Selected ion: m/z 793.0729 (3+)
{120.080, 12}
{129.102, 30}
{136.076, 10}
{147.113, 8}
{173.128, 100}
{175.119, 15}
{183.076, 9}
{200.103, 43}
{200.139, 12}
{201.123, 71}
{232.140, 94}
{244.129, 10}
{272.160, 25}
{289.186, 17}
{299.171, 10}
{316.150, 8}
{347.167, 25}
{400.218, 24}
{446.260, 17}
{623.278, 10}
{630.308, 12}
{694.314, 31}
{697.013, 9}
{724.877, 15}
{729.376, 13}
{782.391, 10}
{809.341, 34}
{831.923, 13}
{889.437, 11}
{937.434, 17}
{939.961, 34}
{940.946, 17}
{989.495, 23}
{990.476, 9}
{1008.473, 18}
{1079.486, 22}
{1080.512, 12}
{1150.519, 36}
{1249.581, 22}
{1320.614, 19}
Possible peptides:
1) SLAQVTDVDKAVAAAKDAFEN[Deamidated]GR: 0.99
Modified residues: deamidation on N21 | Matched intensity: 72% | Bond coverage: 16 of 22 | Organism: Homo sapiens | Residues the ladder does not order: S1-L2, K10-A14, F19-E20
Assignments: y1 (175.119) | y2 (232.140) | y3 (347.167) | y5 (623.278) | y6 (694.314) | y7 (809.341) | y8 (937.434) | y9 (1008.473) | y14^2 (724.877) | y15^2 (782.391) | y16^2 (831.923) | y17^2 (889.437) | y18^2 (939.961) | y19^2 (989.495) | b2 (201.123) | b3 (272.160) | b4 (400.218) | a2 (173.128) | int(AQ) (200.103) | int(KA) (200.139) | int(DK) (244.129) | int(AQV) (299.171) | int(VTD) (316.150) | immonium F (120.080)

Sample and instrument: This sample is of Homo sapiens origin. Sample details: clinical group: histologically normal; time: fetal; material: liver; extract: basic reversed-phase peptide fractionation; method: basic reversed-phase fractionation, LTQ Orbitrap Elite; fraction: 16. Fragmentation mode: HCD.